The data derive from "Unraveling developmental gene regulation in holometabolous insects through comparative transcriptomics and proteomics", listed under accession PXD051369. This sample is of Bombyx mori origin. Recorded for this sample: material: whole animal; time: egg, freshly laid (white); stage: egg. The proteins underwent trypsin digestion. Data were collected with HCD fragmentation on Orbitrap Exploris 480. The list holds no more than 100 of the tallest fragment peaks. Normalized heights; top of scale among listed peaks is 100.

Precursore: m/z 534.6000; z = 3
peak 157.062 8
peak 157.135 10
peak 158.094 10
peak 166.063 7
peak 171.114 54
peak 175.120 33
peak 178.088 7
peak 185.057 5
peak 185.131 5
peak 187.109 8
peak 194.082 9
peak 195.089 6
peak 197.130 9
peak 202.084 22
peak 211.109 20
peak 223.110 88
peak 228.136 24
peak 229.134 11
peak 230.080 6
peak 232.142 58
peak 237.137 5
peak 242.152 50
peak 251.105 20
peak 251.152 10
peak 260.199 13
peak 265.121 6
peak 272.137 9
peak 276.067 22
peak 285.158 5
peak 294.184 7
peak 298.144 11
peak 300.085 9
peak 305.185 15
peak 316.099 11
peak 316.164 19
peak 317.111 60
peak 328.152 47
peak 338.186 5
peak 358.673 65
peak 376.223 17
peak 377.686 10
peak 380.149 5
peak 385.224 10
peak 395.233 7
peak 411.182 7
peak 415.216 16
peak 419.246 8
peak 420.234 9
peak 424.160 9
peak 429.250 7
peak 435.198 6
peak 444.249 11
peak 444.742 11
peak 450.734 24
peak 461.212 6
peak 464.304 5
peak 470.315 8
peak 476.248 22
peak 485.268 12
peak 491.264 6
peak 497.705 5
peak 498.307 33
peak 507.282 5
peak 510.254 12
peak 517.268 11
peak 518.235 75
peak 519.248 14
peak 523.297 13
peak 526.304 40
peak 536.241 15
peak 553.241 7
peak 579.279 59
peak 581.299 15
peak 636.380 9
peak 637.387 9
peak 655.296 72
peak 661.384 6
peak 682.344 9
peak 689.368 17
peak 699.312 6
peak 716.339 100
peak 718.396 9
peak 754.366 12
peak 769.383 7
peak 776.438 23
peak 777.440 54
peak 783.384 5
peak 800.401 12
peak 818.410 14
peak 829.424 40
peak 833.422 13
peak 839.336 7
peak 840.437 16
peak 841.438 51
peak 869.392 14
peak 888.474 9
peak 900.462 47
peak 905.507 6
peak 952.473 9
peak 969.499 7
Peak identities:
ion	m/z
y2+ +FK	294.184
y3+ +T	395.233
y4+ +D	510.254
y5+ +A	581.299
y6+ +T	682.344
y7+ +S	769.383
b2+ +DR	272.137
b3+ +I	385.224
b4+ +I	498.307
b6+ +YG	718.396
b7+ +D	833.422
a4+	470.315
Possible sequences:
#1 DRIIYGDSTADTFK | 0.90
Mods: none
Chemical formula: C70H108N18O25
Error: +3.0 ppm
Matched intensity: 7%
Cleavages seen: 10 of 13
Measured neutral mass: 1600.778 Da
Cleavage: one end was not made by the enzyme
Residues the ladder does not order: D1-R2, Y5-G6, F13-K14